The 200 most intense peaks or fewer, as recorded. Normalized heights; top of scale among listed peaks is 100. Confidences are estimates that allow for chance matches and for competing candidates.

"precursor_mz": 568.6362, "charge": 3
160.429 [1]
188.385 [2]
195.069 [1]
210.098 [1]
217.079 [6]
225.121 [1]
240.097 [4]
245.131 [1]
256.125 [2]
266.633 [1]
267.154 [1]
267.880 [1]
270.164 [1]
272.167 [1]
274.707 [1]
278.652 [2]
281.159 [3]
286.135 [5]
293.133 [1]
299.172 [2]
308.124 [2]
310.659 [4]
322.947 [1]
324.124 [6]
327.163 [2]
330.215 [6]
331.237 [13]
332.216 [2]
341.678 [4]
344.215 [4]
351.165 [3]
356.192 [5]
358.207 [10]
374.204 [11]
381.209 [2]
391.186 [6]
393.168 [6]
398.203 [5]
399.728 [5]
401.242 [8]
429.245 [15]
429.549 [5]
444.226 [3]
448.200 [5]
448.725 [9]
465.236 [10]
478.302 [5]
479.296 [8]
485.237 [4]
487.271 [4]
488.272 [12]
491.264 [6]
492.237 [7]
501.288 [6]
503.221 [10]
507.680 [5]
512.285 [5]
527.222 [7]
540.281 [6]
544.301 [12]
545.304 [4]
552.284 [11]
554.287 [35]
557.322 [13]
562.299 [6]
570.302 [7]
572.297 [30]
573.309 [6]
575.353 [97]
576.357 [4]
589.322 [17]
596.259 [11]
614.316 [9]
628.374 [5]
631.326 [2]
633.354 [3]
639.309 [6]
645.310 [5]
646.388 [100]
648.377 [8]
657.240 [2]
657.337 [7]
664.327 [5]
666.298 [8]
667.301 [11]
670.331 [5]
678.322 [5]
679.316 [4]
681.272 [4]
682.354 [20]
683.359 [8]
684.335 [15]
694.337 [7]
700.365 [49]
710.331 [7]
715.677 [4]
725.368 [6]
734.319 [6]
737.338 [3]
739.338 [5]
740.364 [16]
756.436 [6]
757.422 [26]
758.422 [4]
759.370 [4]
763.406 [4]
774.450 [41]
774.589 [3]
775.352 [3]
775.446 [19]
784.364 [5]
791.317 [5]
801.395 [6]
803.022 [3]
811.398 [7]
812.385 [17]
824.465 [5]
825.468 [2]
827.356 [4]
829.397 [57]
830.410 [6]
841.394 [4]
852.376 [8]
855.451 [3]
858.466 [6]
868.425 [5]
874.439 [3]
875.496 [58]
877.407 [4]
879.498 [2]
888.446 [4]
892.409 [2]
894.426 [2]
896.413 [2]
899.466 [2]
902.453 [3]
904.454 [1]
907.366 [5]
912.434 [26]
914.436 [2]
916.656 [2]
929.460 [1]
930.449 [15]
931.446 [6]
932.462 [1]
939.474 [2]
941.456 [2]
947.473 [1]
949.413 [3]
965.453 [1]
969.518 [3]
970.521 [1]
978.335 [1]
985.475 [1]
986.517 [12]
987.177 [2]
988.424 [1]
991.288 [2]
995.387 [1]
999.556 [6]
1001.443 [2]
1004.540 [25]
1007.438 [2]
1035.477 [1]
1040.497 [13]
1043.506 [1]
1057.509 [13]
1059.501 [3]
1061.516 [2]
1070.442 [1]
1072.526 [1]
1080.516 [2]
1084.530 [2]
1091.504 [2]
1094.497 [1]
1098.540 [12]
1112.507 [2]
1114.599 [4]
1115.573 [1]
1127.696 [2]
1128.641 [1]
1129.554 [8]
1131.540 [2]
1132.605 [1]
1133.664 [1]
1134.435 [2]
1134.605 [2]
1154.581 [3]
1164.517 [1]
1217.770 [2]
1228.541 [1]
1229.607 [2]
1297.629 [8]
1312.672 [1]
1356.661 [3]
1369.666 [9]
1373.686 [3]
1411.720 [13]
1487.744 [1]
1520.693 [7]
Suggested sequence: KSTGPTQETQAPFIAK
Reliability: 0.99
Could also be: none found
Chemical formula: C75H122N20O25
Monoisotopic mass: 1702.8890 Da
Precursor mass error: -1.3 ppm
Bonds covered: 9 of 15
From protein: Zinc finger protein 185 (ZNF185, O15231)
Residues: 202-217
Measured neutral mass: 1702.887 Da
Order not shown by the fragments: K1-G4, P5-T6, I14-K16
Fragment annotation: b3-H2O at 299.17; PTQ internal at 327.16; y3 at 331.24; b7-H2O 2+ at 341.68; b4-H2O at 356.19; b4 at 374.20; TQAP internal at 398.20; y8-H2O 2+ at 429.25; QAPF internal at 444.23; y4 at 478.30; b6-H2O at 554.29; b6 at 572.30; y5 at 575.35; y5 iso1 at 576.36; y6 at 646.39; y12-NH3 2+ at 657.34; b13-H2O 2+ at 678.32; b7-H2O at 682.35; b7-H2O iso1 at 683.36; b7 at 700.37; y7-NH3 at 757.42; y7-NH3 iso1 at 758.42; y7 at 774.45; b8-H2O at 811.40; b8-NH3 at 812.39; b8 at 829.40; y8-NH3 at 858.47; y8 at 875.50; a9 at 902.45; b9-H2O at 912.43; b9 at 930.45; b9 iso1 at 931.45; y9-H2O at 986.52; y9 at 1004.54; b10-H2O at 1040.50; b11-NH3 at 1112.51; y10-H2O at 1114.60; y10-NH3 at 1115.57; b11 at 1129.55; y10 at 1132.61; y12-H2O at 1312.67; b13-NH3 at 1356.66; b13 at 1373.69

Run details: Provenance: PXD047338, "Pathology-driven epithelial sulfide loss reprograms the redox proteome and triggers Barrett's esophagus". Sample organism: Homo sapiens. Recorded for this sample: material: esophageal biopsy. The sample was digested using trypsin. Instrument for these spectra: timsTOF Pro 2.